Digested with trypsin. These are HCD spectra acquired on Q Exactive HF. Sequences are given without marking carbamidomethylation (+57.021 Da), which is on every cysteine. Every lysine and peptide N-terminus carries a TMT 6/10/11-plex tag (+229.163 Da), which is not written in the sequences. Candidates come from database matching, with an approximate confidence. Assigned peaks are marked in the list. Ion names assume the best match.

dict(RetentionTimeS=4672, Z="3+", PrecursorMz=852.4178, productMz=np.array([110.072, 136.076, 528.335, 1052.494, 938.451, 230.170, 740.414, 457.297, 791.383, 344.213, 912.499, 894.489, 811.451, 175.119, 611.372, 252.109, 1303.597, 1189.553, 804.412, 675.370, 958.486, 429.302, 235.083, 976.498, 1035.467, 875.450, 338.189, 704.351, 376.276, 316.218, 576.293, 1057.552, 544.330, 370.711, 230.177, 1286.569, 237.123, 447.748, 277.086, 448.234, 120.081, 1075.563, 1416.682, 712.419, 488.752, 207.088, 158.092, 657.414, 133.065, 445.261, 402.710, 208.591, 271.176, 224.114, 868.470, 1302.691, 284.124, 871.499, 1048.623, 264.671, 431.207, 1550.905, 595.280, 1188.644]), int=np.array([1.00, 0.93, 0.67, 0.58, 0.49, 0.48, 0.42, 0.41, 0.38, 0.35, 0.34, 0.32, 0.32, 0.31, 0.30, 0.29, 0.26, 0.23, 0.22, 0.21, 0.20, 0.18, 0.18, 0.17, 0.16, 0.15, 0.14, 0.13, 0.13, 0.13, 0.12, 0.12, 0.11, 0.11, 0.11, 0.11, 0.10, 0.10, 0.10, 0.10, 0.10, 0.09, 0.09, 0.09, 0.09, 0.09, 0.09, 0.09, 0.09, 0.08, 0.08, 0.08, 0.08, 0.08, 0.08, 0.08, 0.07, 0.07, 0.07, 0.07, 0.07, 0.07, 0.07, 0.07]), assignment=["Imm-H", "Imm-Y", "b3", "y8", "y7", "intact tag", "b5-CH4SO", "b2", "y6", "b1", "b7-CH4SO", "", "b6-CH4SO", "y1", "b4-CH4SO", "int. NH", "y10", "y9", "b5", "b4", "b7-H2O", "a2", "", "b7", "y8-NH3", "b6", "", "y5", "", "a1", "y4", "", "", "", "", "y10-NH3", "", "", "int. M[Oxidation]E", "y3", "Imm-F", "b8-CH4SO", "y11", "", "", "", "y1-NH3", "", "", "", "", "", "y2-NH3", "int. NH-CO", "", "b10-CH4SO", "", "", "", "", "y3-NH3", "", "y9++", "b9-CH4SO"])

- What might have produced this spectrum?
  NLAM[Oxidation]EATYINHNFSQQCLR [99%]

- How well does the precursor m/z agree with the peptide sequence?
  A theoretical m/z of 852.4159 puts the error at +2.2 ppm.

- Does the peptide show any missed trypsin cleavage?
  Zero.

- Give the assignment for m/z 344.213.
  The peak at m/z 344.213 belongs to b1, i.e. the first residue (N), charge 1+.

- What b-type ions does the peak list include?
  b1, b2, b3, b4, b5, b6 and b7.